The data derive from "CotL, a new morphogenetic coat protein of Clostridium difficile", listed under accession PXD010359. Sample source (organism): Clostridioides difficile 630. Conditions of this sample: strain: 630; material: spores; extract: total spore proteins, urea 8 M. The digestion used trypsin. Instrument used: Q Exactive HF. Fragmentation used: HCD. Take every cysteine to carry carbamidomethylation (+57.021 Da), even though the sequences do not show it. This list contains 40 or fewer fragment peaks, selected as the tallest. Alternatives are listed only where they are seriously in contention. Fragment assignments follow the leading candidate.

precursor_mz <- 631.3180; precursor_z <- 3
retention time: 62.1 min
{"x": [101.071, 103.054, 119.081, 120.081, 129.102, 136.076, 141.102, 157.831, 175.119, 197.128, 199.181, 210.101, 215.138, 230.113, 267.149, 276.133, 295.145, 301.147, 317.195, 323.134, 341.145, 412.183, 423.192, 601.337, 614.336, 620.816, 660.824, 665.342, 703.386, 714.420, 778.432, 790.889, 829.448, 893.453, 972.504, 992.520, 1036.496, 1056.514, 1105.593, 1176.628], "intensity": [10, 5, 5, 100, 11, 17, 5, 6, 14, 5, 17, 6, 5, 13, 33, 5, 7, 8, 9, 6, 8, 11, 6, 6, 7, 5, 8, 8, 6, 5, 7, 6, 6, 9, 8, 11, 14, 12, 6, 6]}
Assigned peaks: 101.071: Q immonium | 120.081: F immonium | 129.102: y1-H2O | 136.076: Y immonium | 230.113: QT internal | 267.149: a2 | 276.133: FQ internal | 295.145: b2 | 620.816: y10++ | 665.342: y5 | 778.432: y6 | 790.889: y13-NH3++ | 893.453: y7 | 992.520: y8-CH4SO | 1056.514: y8
Likeliest peptide: FFQTQALYDINTM[Oxidation]RK (90%)
Calculated mass: 1890.9298 Da
Mass error: +1.2 ppm
Share of listed intensity explained: 58%
Organism: Clostridioides difficile
Precursor neutral mass: 1890.932 Da